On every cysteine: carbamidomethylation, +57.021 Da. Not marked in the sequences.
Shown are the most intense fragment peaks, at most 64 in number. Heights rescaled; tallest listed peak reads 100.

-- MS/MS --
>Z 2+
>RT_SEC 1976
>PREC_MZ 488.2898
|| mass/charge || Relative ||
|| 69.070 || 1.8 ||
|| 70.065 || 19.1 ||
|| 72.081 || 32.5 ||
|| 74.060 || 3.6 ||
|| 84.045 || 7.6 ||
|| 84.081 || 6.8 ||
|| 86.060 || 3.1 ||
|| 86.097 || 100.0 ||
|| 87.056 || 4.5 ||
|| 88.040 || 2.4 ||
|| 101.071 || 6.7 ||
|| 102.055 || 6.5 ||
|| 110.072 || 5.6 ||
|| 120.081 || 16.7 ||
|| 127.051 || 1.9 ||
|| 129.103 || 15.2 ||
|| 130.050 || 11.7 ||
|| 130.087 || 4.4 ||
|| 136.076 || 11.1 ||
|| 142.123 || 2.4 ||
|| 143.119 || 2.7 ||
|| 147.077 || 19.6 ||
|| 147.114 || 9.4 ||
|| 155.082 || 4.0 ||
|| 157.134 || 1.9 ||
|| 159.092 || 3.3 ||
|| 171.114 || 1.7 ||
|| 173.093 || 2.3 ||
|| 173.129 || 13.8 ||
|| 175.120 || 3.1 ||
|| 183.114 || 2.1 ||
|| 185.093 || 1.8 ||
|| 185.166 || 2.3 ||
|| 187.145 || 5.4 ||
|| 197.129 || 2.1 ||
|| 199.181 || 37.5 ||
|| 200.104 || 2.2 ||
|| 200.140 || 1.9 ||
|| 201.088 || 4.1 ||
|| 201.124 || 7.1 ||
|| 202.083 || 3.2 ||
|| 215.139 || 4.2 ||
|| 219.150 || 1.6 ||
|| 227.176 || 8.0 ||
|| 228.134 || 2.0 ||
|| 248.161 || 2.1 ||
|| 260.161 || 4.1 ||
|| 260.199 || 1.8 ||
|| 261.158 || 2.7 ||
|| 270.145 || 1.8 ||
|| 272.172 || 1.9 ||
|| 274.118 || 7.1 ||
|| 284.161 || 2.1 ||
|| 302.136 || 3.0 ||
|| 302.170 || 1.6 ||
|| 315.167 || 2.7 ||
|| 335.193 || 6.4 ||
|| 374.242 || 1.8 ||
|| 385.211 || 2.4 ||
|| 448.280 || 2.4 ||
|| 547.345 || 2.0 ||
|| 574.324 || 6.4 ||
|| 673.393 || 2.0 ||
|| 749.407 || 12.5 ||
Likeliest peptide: LISDVISTK - 99%
Modified residues: none; Elemental formula: C43H78N10O15; Precursor error: +0.2 ppm; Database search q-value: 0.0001; Measured neutral mass: 974.565 Da
Peaks accounted for: 86.097 (imm(L/I)) | 199.181 (a2) | 72.081 (imm(V)) | 129.103 (y1-H2O) | 173.129 (int. IS-CO) | 749.407 (y7) | 147.114 (y1) | 227.176 (b2) | 201.124 (int. IS) | 84.081 (imm(K-NH3)) | 335.193 (y3) | 130.087 (y1-NH3) | 74.060 (imm(T)) | 302.136 (int. SDV) | 88.040 (imm(D)) | 448.280 (y4) | 183.114 (int. IS-H2O) | 248.161 (y2) | 284.161 (int. IST-H2O) | 547.345 (y5) | 302.170 (int. IST)

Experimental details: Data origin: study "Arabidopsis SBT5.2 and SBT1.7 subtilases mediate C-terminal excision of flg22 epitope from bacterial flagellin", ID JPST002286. The digest was prepared with trypsin. Data were collected with HCD fragmentation on Q Exactive.